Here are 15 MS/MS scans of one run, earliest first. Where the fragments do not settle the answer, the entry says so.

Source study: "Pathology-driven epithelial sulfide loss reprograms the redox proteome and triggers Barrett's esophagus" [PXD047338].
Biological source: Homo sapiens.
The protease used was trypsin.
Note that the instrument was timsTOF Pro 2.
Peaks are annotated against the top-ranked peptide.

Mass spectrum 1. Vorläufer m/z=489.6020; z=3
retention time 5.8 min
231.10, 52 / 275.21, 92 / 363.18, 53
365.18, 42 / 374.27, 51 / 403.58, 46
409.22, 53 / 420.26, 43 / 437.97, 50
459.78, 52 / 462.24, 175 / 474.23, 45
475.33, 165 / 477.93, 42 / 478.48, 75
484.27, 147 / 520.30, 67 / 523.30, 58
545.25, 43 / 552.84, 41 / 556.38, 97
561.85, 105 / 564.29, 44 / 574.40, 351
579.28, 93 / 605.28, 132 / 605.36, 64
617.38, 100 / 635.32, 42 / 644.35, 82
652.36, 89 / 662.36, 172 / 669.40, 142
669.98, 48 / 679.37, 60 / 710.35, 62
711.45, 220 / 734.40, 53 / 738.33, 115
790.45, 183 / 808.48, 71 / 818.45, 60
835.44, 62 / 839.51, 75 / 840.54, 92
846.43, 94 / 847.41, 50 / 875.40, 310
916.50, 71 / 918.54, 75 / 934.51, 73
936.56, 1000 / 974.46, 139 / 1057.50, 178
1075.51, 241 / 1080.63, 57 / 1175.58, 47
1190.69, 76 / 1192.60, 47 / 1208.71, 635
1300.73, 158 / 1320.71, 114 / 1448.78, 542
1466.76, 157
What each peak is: a2+ (231.10); y2+ (275.21); y3+ (374.27); y12+++ (403.58); int AHVT (409.22); y8++ (420.26); y9-H2O++ (459.78); int PGAHV (462.24); y4+ (475.33); y11-NH3++ (552.84); y5-H2O+ (556.38); y5+ (574.40); y6+ (711.45); b8-H2O+ (738.33); y8+ (839.51); b9-H2O+ (875.40); y9-H2O+ (918.54); y9+ (936.56); b10-H2O+ (974.46); b11-H2O+ (1075.51); b12-NH3+ (1175.58); y12-H2O+ (1190.69); b12+ (1192.60); y12+ (1208.71); b13+ (1320.71)
Matches: {"EESGKPGAHVTVKK": "99%"}
Mods: none
Monoisotopic mass: 1465.7889 Da
Share of listed intensity explained: 53%
Species: Homo sapiens
Residues the ladder does not order: S3-K5, G7-A8

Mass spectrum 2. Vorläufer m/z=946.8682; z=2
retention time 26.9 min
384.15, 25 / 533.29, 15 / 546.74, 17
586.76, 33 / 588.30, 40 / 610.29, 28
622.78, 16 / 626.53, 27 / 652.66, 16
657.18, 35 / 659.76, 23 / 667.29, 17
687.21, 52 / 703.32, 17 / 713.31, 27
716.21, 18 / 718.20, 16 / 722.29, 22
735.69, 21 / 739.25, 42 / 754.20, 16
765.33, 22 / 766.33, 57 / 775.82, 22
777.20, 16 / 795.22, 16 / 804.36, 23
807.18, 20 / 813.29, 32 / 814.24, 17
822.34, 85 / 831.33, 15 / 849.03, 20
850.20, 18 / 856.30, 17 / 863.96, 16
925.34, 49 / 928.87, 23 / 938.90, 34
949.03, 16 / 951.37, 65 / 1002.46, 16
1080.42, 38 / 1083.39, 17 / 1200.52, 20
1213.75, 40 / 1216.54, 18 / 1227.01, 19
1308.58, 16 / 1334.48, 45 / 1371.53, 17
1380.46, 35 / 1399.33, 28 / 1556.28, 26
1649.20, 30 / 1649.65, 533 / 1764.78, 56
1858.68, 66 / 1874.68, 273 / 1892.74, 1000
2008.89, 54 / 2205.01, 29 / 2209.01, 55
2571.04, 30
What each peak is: y9+ (765.33); y10+ (822.34); b8-NH3+ (925.34); y11+ (951.37); y12+ (1080.42); y17+ (1649.65); parent+ (1892.74)
Matches: {"QDPGDNWEEGGGGGGGM[Oxidation]EK": "90%"}
Mods: oxidation on M17
Monoisotopic mass: 1891.7279 Da
Share of listed intensity explained: 50%
Species: Homo sapiens
Residues the ladder does not order: Q1-D2, P3-W7, G11-K19

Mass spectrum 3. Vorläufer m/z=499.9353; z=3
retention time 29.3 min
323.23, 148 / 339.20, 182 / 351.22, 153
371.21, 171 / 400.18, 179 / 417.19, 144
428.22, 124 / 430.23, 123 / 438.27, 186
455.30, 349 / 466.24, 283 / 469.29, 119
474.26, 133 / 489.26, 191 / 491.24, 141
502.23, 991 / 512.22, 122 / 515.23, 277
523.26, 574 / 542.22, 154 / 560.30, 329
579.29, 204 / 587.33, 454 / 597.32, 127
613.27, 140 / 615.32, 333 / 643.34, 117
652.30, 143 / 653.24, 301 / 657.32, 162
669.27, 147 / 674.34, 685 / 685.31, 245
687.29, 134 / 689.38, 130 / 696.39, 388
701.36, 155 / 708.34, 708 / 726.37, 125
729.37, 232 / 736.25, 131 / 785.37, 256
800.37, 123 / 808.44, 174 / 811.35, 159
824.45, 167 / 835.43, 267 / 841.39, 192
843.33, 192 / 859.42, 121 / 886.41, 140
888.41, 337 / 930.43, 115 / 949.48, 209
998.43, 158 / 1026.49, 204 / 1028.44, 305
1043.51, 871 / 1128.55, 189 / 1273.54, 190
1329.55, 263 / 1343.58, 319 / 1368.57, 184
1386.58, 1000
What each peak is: b3-NH3+ (339.20); int NADV (400.18); b4-NH3+ (438.27); b4+ (455.30); y4+ (489.26); y5+ (560.30); y6-NH3+ (657.32); y6+ (674.34); b7+ (696.39); y7-NH3+ (785.37); b8+ (824.45); y8-H2O+ (841.39); y8+ (859.42); y10-NH3+ (1026.49); y10+ (1043.51)
Matches: {"NLKVPSGQNADVQK": "90%"}
Mods: none
Monoisotopic mass: 1496.7947 Da
Share of listed intensity explained: 27%
Species: Homo sapiens
Residues the ladder does not order: N1-V4, P5-S6, D11-K14

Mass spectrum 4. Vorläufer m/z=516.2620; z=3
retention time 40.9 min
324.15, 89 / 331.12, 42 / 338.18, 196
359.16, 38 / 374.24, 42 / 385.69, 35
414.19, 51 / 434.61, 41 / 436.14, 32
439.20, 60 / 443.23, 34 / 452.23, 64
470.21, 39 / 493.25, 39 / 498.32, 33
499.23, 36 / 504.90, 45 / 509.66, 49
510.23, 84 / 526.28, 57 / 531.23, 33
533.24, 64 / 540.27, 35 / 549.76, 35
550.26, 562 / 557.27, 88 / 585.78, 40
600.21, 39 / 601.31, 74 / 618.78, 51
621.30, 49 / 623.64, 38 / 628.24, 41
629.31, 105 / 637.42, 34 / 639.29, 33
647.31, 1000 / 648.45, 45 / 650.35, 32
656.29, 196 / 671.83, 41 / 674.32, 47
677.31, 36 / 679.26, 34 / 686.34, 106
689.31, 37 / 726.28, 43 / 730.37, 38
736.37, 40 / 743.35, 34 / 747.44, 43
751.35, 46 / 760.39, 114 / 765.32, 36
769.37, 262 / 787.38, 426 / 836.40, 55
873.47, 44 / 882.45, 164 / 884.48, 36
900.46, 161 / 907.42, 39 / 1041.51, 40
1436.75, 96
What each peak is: y2+ (338.18); y4-NH3+ (533.24); b5-NH3+ (540.27); y4+ (550.26); y5-H2O+ (629.31); y5+ (647.31); b6+ (686.34); y6+ (760.39); b7-H2O+ (769.37); b7+ (787.38); b8-H2O+ (882.45); b8+ (900.46)
Matches: {"LGEKEETIPPDYR": "90%"}
Mods: none
Monoisotopic mass: 1545.7675 Da
Share of listed intensity explained: 56%
Species: Homo sapiens
Residues the ladder does not order: L1-E6, P10-D11, Y12-R13

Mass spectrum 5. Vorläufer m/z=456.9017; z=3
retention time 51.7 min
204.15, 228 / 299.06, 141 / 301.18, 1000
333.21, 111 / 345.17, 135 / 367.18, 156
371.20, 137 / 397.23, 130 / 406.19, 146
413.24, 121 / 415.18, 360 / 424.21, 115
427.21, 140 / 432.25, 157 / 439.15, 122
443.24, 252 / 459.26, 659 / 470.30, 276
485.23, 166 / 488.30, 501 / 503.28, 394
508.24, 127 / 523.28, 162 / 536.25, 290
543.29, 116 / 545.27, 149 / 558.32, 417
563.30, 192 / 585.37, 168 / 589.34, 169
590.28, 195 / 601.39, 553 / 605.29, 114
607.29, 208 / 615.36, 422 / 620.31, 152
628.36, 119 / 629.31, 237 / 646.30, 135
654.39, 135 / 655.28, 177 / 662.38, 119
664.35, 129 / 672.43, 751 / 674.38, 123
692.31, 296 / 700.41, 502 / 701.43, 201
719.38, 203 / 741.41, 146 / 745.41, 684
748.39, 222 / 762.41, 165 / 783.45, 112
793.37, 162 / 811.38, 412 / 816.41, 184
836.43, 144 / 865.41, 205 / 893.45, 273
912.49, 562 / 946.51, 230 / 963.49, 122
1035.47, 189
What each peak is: y3+ (301.18); b7++ (406.19); y5+ (459.26); b5-CH4SO+ (543.29); y6+ (558.32); b5+ (607.29); y8+ (762.41); b7-H2O+ (793.37); b7+ (811.38)
Matches: {"FKM[Oxidation]PSFGVSAPGK": "90%"}
Mods: oxidation on M3
Monoisotopic mass: 1367.6908 Da
Share of listed intensity explained: 21%
Species: Homo sapiens
Residues the ladder does not order: F1-S5, F6-G7, S9-A10, P11-K13

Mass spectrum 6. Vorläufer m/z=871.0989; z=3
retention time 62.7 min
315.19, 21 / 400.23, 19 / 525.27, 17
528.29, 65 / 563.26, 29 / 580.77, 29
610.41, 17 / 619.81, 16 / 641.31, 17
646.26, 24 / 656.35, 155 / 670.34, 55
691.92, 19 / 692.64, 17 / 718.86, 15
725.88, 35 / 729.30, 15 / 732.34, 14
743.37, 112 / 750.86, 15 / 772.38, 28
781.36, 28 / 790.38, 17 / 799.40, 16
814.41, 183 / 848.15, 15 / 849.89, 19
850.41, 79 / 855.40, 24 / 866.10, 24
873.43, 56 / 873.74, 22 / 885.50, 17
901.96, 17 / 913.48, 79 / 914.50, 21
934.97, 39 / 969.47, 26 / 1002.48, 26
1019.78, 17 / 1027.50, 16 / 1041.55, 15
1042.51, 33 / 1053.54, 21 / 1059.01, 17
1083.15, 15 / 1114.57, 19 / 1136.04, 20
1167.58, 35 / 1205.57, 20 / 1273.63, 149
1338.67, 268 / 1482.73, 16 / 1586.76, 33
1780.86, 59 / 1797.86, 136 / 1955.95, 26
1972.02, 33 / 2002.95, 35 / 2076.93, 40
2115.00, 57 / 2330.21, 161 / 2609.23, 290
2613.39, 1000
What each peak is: y4+ (400.23); int PEAQV (525.27); y6+ (528.29); b12++ (580.77); y8+ (656.35); y9+ (743.37); b8+ (772.38); y10+ (814.41); b9-H2O+ (855.40); b9+ (873.43); y11+ (913.48); b19++ (934.97); b20-H2O++ (969.47); b10+ (1002.48); y12+ (1041.55); b22++ (1042.51); b13+ (1273.63); y15+ (1338.67); b18-NH3+ (1780.86); b18+ (1797.86); b20+ (1955.95)
Matches: {"GKEAEGSLTEASLPEAQVASGAGAGAPR": "90%"}
Mods: none
Monoisotopic mass: 2610.2885 Da
Share of listed intensity explained: 39%
Species: Homo sapiens
Residues the ladder does not order: G1-L8, A11-S12, P14-A16, G21-A22, G23-A24, G25-R28

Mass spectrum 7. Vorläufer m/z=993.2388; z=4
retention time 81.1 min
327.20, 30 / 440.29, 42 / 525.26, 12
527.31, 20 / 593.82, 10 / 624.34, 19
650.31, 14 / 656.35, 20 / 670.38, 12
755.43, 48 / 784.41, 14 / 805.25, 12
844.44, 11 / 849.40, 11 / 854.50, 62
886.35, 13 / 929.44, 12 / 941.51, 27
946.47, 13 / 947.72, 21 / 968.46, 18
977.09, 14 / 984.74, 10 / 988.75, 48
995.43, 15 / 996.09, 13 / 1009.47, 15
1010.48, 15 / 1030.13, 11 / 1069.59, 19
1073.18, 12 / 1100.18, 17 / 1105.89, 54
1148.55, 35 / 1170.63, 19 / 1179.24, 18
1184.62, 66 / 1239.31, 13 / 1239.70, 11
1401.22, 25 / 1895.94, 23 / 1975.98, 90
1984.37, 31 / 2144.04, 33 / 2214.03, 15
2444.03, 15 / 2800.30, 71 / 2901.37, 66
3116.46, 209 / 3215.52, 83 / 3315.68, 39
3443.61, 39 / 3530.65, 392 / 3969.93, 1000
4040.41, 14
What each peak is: b4+ (327.20); b5+ (440.29); b6+ (527.31); b7+ (656.35); b8+ (755.43); b9+ (854.50); parent-H2O++++ (988.75); y29+++ (1010.48); b11+ (1069.59); y33+++ (1148.55); b12+ (1170.63); y20+ (2144.04); y27+ (2800.30); y28+ (2901.37); y30+ (3116.46); y31+ (3215.52); y33+ (3443.61); y34+ (3530.65); parent+ (3969.93)
Matches: {"LAAAISEVVSQTPASTTQAGAPPRDTSQSDKDLDDALDK": "90%"}
Mods: none
Monoisotopic mass: 3968.9451 Da
Share of listed intensity explained: 75%
Species: Homo sapiens
Residues the ladder does not order: L1-A4, P13-A19, G20-K39

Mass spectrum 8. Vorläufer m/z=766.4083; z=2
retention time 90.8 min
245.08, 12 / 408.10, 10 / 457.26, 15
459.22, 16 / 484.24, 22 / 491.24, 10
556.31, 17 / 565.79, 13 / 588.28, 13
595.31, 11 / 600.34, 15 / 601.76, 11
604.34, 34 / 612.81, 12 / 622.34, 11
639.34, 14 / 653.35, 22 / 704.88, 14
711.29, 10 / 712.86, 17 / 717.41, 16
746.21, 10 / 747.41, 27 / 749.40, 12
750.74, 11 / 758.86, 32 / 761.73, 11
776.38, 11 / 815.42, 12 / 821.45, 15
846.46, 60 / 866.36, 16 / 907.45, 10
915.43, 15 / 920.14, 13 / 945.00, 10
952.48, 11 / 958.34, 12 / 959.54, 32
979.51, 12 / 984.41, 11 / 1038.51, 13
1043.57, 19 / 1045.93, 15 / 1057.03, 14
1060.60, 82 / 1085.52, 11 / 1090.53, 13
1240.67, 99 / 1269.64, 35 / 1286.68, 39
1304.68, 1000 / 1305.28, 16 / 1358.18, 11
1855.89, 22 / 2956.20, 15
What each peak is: int TLEL (457.26); y10-H2O++ (595.31); y5+ (604.34); y6+ (717.41); y7+ (846.46); y8+ (959.54); y9-NH3+ (1043.57); y9+ (1060.60); y11+ (1304.68)
Matches: {"NIPM[Oxidation]TLELLQSTR": "99%"}
Mods: oxidation on M4
Monoisotopic mass: 1530.8076 Da
Share of listed intensity explained: 62%
Species: Homo sapiens
Residues the ladder does not order: N1-I2, P3-M4, L9-R13

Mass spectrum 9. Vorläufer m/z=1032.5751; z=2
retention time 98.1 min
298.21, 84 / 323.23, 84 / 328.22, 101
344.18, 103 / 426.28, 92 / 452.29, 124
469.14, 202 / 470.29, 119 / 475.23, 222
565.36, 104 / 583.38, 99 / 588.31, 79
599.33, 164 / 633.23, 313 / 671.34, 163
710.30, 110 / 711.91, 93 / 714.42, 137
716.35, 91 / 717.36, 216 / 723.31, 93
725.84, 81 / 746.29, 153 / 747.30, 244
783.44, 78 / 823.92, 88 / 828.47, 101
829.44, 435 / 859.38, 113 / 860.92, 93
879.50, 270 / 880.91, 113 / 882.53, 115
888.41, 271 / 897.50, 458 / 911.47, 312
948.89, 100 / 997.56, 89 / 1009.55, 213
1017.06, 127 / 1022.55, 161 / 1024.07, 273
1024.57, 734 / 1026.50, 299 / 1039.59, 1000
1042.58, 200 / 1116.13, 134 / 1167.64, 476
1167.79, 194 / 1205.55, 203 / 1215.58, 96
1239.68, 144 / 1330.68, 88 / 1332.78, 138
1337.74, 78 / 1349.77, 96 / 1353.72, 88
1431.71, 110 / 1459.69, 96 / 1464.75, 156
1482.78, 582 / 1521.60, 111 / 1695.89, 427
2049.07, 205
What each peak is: b3+ (298.21); int TIE (344.18); b5-H2O+ (452.29); b5+ (470.29); y4+ (475.23); b6-H2O+ (565.36); b6+ (583.38); y5+ (588.31); y7+ (829.44); b9-H2O+ (879.50); b9+ (897.50); y9-NH3+ (1022.55); parent-NH3++ (1024.07); y9+ (1039.59); y10+ (1167.64); y13-NH3+ (1464.75); y15+ (1695.89)
Matches: {"IIAATIENAQPILQIDNAR": "90%"}
Mods: none
Monoisotopic mass: 2063.1375 Da
Share of listed intensity explained: 37%
Species: Homo sapiens
Residues the ladder does not order: I1-A3, E7-A9, P11-I12, L13-Q14, D16-R19

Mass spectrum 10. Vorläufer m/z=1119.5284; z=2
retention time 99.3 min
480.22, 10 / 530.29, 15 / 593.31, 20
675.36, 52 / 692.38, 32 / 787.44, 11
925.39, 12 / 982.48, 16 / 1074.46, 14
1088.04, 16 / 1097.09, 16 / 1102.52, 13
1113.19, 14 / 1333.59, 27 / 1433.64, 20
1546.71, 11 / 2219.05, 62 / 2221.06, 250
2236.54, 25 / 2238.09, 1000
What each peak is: b4+ (480.22); b5+ (593.31); b6-NH3+ (675.36); b6+ (692.38); b7-H2O+ (787.44); y13+ (1433.64); y14+ (1546.71); parent+ (2238.09)
Matches: {"QFGFIVLTTSAGIM[Oxidation]DHEEAR": "60%"}

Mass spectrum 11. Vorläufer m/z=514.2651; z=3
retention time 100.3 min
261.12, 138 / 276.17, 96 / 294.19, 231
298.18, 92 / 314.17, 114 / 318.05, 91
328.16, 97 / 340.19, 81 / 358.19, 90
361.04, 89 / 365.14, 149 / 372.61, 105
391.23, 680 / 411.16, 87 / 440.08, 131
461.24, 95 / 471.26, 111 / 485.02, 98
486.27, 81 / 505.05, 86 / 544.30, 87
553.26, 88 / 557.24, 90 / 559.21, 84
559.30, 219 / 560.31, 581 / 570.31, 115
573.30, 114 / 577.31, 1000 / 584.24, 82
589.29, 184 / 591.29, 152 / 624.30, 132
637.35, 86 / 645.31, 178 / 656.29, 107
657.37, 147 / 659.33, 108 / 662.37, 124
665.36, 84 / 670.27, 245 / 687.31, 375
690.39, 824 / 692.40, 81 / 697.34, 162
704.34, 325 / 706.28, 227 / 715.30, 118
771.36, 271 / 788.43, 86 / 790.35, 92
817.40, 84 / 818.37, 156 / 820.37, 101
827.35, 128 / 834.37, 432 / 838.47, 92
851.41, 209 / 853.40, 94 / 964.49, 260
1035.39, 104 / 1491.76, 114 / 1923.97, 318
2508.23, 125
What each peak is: b2+ (276.17); y2+ (294.19); y3+ (391.23); y4-H2O+ (559.30); y4+ (577.31); b10++ (624.30); b6-NH3+ (687.31); y5+ (690.39); b6+ (704.34); b7-NH3+ (834.37); b7+ (851.41); b8+ (964.49)
Matches: {"FKEANNFLWPFK": "99%"}
Mods: none
Monoisotopic mass: 1539.7874 Da
Share of listed intensity explained: 42%
Species: Homo sapiens
Residues the ladder does not order: F1-K2, E3-N6, F11-K12

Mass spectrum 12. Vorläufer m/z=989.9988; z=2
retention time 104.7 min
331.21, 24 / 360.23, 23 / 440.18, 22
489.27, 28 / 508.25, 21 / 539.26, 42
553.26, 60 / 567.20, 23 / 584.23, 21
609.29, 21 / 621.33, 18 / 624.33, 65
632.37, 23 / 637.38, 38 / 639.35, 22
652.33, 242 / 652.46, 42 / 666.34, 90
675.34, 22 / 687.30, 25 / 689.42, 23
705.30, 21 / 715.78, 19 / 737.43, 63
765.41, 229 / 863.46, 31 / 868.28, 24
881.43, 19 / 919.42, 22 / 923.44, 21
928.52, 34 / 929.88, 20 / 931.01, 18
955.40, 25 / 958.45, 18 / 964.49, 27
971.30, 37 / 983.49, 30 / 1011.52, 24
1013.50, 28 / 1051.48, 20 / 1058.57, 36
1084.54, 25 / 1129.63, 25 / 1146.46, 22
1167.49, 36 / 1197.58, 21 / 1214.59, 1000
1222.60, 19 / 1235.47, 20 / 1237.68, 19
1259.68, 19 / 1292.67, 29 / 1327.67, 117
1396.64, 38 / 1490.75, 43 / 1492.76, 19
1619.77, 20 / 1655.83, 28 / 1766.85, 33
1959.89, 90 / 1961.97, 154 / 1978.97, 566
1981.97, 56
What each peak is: b3+ (360.23); b4+ (489.27); int LFEY (553.26); int PQNED (584.23); b5+ (652.33); b6+ (765.41); y10-NH3+ (1197.58); y10+ (1214.59); y11+ (1327.67); y12+ (1490.75); y13+ (1619.77); y14+ (1766.85)
Matches: {"VLFEYIPQNEDELELK": "90%"}
Mods: none
Monoisotopic mass: 1977.9935 Da
Share of listed intensity explained: 45%
Species: Homo sapiens
Residues the ladder does not order: V1-L2, P7-K16

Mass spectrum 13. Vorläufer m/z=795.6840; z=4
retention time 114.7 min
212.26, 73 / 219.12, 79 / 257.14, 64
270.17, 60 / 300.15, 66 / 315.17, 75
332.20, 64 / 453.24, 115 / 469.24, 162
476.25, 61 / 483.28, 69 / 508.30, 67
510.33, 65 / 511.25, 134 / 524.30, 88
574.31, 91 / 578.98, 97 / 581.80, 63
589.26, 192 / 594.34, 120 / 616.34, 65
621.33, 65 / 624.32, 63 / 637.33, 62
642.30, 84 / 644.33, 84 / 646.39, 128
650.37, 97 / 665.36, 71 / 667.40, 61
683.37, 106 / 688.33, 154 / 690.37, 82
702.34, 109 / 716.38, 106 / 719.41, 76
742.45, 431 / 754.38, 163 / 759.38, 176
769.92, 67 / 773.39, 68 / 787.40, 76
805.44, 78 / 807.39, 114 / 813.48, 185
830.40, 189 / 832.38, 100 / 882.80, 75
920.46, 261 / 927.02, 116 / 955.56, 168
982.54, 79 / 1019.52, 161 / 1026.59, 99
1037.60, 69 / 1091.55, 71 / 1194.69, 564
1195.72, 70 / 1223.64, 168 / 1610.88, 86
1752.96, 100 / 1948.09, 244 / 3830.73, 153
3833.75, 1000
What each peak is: b2+ (219.12); int LAD (300.15); b3+ (332.20); b7+ (702.34); y16++ (719.41); y7+ (742.45); y17++ (769.92); b8+ (773.39); y18++ (805.44); y8+ (813.48); b9+ (920.46); y10+ (955.56); b10+ (1019.52); y11+ (1026.59); y13+ (1194.69); y22+ (1948.09)
Matches: {"AFLADPSAFVAAAPVAAATTAAPAAAAAPAKVEAK": "90%"}
Mods: none
Monoisotopic mass: 3178.7026 Da
Share of listed intensity explained: 33%
Species: Homo sapiens
Residues the ladder does not order: A1-F2, A4-S7, P14-A17, T20-A22, P23-A24, P29-K35

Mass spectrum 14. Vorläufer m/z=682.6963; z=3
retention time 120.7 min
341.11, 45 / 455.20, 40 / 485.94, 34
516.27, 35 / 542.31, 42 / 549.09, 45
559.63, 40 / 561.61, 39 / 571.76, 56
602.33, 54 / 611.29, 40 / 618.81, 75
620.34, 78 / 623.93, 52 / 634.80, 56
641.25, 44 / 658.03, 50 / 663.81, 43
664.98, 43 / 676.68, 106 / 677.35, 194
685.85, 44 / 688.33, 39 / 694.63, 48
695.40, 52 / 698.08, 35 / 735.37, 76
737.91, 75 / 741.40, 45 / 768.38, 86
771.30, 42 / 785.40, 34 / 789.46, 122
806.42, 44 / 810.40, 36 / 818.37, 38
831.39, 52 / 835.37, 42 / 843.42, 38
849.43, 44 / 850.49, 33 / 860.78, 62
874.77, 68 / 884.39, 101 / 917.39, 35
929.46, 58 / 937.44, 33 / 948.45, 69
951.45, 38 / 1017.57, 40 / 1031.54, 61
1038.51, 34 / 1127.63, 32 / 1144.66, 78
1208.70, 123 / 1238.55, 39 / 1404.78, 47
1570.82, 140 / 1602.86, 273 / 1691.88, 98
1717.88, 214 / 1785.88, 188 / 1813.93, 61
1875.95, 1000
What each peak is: parent-H2O+++ (676.68); y7+ (789.46); b9-H2O+ (884.39); y10-NH3+ (1127.63); y10+ (1144.66); y14+ (1602.86); y15+ (1717.88); y17+ (1875.95)
Matches: {"GLGTDEDTLIEILASRTNK": "90%"}
Mods: none
Monoisotopic mass: 2045.0641 Da
Share of listed intensity explained: 38%
Species: Homo sapiens
Residues the ladder does not order: G1-L2, G3-T4, E6-L9, I10-I12, L13-K19

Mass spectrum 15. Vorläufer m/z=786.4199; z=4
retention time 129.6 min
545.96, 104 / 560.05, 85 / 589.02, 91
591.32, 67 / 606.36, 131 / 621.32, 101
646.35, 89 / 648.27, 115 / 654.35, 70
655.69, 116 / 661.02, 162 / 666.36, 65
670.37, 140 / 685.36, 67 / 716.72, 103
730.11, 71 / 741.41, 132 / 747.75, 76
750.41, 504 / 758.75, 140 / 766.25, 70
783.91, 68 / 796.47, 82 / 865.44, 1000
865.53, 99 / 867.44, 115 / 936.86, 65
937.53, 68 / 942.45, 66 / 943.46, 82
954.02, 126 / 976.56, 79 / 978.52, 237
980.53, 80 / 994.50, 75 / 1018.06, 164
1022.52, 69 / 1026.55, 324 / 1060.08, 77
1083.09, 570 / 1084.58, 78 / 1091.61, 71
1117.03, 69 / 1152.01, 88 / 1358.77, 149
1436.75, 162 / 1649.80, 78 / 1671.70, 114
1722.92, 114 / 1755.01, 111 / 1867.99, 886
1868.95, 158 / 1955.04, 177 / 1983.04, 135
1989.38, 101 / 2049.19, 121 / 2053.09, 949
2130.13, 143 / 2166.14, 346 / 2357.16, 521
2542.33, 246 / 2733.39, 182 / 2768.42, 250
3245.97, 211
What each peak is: y5+ (606.36); b17+++ (661.02); b13++ (741.41); y7+ (750.41); y8+ (865.44); y17++ (937.53); y9+ (978.52); b18++ (1026.55); b19++ (1083.09); y10+ (1091.61); b16+ (1867.99); b25-NH3+ (2733.39)
Matches: {"QKLEAQLTENNIVKEELALLDGSNVVFK": "90%"}
Mods: none
Monoisotopic mass: 3141.6921 Da
Share of listed intensity explained: 37%
Species: Homo sapiens
Residues the ladder does not order: Q1-N11, I12-V13, K14-E16, G22-S23, N24-K28